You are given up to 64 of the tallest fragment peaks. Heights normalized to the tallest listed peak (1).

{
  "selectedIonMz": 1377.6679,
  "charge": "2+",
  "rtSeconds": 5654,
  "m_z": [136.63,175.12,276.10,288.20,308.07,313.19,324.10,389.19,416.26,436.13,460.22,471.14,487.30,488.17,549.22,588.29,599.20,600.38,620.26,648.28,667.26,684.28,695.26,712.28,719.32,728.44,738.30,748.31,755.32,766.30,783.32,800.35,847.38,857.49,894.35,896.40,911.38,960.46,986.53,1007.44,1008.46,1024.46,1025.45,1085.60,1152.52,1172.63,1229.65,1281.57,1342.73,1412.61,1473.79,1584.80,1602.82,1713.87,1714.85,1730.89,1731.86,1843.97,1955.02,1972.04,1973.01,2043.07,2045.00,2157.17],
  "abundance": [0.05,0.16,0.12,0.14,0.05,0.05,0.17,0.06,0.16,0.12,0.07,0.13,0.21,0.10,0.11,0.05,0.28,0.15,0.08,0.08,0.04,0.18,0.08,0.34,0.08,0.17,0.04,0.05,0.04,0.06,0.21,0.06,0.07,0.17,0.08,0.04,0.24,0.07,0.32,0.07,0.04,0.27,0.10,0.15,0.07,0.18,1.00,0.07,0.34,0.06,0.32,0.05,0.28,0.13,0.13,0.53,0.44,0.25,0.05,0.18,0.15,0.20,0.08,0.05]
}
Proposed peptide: YC[Carbamidomethyl]M[Oxidation]QLAQIQEMIGSVEEQLAQLR
Confidence: 0.99
Other candidates: none close
Mods: carbamidomethylation on C2 and oxidation on M3
Elemental formula: C116H192N32O39S3
Error: +0.9 ppm
Share of listed intensity explained: 84%
Backbone bonds with an ion: 21 of 22
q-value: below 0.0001
Source protein: Keratin, type I cytoskeletal 14 (KRT14, P02533)
Protein positions: 366-388
Neutral mass: 2753.321 Da
Order not shown by the fragments: Y1-C2
Ions assigned: [(175.12, "y_1"), (276.10, "int(M[Oxidation]Q)"), (288.20, "y_2"), (308.07, "int(C[Carbamidomethyl]M[Oxidation])"), (313.19, "int(QLA)"), (324.10, "b_2"), (389.19, "int(M[Oxidation]QL)"), (416.26, "y_3"), (436.13, "int(C[Carbamidomethyl]M[Oxidation]Q)"), (460.22, "int(M[Oxidation]QLA)"), (471.14, "b_3"), (487.30, "y_4"), (549.22, "int(C[Carbamidomethyl]M[Oxidation]QL)"), (599.20, "b_4"), (600.38, "y_5"), (648.28, "b_5-CH4SO"), (684.28, "a_5"), (695.26, "b_5-NH3"), (712.28, "b_5"), (719.32, "b_6-CH4SO"), (728.44, "y_6"), (755.32, "a_6"), (766.30, "b_6-NH3"), (783.32, "b_6"), (847.38, "b_7-CH4SO"), (857.49, "y_7"), (894.35, "b_7-NH3"), (911.38, "b_7"), (960.46, "b_8-CH4SO"), (986.53, "y_8"), (1007.44, "b_8-NH3"), (1024.46, "b_8"), (1085.60, "y_9"), (1152.52, "b_9"), (1172.63, "y_10"), (1229.65, "y_11"), (1281.57, "b_10"), (1342.73, "y_12"), (1412.61, "b_11"), (1473.79, "y_13"), (1584.80, "y_14-H2O"), (1602.82, "y_14"), (1713.87, "y_15-NH3"), (1730.89, "y_15"), (1843.97, "y_16"), (1972.04, "y_17"), (2043.07, "y_18")]

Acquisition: Sample organism: Homo sapiens. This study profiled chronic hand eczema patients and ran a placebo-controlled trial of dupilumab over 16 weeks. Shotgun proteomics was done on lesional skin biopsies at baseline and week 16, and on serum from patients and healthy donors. Recorded for this sample: material: skin. Protein digestion was performed with trypsin. Peptides were fragmented with HCD and the spectra were recorded on Orbitrap Exploris 480.